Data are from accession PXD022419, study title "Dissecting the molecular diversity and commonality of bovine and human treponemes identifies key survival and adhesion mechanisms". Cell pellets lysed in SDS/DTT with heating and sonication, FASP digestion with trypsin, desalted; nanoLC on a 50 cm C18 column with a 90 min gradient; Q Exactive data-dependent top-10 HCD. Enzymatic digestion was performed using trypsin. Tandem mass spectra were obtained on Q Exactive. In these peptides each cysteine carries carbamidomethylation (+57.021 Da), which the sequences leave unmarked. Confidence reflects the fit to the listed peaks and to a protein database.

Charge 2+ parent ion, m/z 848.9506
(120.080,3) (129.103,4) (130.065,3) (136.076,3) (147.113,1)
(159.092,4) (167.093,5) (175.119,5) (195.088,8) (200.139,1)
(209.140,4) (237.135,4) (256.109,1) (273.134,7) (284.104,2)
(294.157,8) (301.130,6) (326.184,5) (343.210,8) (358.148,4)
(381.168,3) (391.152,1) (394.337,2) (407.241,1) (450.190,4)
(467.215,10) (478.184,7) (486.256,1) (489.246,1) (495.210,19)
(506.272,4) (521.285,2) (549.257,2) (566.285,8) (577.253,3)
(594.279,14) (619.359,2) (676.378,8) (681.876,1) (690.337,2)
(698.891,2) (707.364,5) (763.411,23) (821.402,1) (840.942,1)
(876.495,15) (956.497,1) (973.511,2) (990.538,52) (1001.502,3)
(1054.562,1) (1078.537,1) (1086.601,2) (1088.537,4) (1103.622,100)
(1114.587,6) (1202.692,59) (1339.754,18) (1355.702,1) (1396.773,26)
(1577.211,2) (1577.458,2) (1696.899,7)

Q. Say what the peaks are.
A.
136.076	immonium Y
159.092	immonium W
167.093	internal-GH-CO
175.119	y1
195.088	internal-GH
209.140	internal-HV-CO
237.135	internal-HV
273.134	a2
284.104	b2-NH3
294.157	internal-GHV
301.130	b2
326.184	y3-NH3
343.210	y3
358.148	b3
381.168	internal-WGH
407.241	internal-GHVI
467.215	a4
478.184	b4-NH3
489.246	y4-NH3
495.210	b4
506.272	y4
566.285	a5
577.253	b5-NH3
594.279	b5
619.359	y5
676.378	y6
690.337	b6-NH3
698.891	y13++
707.364	b6
763.411	y7
821.402	b7
876.495	y8
973.511	y9-NH3
990.538	y9
1078.537	b10
1086.601	y10-NH3
1103.622	y10
1202.692	y11
1339.754	y12
1396.773	y13
1696.899	precursor

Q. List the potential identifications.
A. NWGHVINLSGLYPAR
Match confidence: 0.99
Next best: none in contention

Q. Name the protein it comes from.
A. OmpA family protein (FUT82_09680, A0AAE6ITW8, Treponema phagedenis), residues 90 to 104; it is shared, with other genes numbering 1.

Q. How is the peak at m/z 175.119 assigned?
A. The ion y1 gives the peak at m/z 175.119; it corresponds to the last residue (R), charge 1+.